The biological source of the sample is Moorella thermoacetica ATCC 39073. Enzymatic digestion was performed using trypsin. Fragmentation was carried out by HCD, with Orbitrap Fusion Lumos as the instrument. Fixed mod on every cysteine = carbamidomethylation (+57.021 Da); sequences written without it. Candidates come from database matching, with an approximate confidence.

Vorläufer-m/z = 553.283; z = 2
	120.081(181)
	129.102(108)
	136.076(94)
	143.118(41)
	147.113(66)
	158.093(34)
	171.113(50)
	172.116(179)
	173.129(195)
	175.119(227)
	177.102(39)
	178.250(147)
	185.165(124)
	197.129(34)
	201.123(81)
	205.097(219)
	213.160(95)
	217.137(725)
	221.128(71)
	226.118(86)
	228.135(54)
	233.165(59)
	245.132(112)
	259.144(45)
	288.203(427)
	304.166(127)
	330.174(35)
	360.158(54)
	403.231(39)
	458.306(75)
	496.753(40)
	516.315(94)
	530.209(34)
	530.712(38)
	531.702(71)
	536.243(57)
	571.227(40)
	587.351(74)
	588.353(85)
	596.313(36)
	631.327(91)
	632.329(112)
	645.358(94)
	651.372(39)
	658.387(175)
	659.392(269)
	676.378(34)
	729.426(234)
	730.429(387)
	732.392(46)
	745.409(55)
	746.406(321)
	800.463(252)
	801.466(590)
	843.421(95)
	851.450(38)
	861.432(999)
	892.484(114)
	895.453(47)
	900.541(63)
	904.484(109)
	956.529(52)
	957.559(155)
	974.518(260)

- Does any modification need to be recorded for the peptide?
  No, there is none to report.

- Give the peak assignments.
  y1 at 175.119, y2 at 288.203, y3 at 403.231, y4 at 516.315, y5 at 645.358, y6 at 746.406, y7 at 861.432, y8 at 974.518, b2 at 245.132, b3 at 360.158, y1-NH3 at 158.093, y7-H2O at 843.421, a2 at 217.137

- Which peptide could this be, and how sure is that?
  MLDTELDLR
Certainty: confident, 99%
Probably co-isolated: FGVAAAELAVR, charge 2, m/z 552.31; its peaks: b2 at 205.097, b3 at 304.166, y4 at 458.306, y5 at 587.351, y6 at 658.387, y7 at 729.426, y8 at 800.463